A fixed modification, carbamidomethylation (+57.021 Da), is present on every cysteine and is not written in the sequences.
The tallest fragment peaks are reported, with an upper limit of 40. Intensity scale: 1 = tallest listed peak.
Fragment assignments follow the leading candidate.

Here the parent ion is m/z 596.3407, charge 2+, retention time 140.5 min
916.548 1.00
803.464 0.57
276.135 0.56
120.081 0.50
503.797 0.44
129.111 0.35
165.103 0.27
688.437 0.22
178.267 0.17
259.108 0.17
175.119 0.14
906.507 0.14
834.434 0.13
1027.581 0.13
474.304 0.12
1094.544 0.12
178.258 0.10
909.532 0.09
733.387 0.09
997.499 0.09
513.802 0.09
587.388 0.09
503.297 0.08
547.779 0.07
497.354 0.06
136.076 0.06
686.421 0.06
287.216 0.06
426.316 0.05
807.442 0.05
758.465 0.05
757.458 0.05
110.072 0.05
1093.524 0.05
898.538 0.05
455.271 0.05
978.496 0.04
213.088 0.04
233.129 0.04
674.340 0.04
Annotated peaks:
y1+ +R: 175.119
y4+ +SVL: 474.304
y5+ +I: 587.388
y6+ +T: 688.437
y7+ +D: 803.464
y8+ +I: 916.548
b2+ +FQ: 276.135
y8-H2O+: 898.538
y9-NH3+: 1027.581
y9-H2O++: 513.802
b2-NH3+: 259.108
imm F: 120.081
Match: FQIDTISVLR (firm, 99%)
Calculated monoisotopic mass: 1190.6659 Da | Backbone bonds with an ion: 6 of 9 | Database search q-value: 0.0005

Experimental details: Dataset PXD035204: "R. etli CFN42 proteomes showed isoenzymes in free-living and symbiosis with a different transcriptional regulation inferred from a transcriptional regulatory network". The biological material was derived from Rhizobium etli CFN 42. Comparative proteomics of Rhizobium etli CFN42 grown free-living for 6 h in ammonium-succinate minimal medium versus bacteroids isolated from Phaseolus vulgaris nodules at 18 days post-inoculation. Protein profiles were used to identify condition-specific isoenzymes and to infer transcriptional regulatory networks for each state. Experimental condition: strain: CFN42; material: free-living cells; setting: free-living culture; time: 6 h growth; medium: minimal medium with ammonium chloride and succinate. The digesting enzyme was trypsin. Data were collected with HCD fragmentation on LTQ.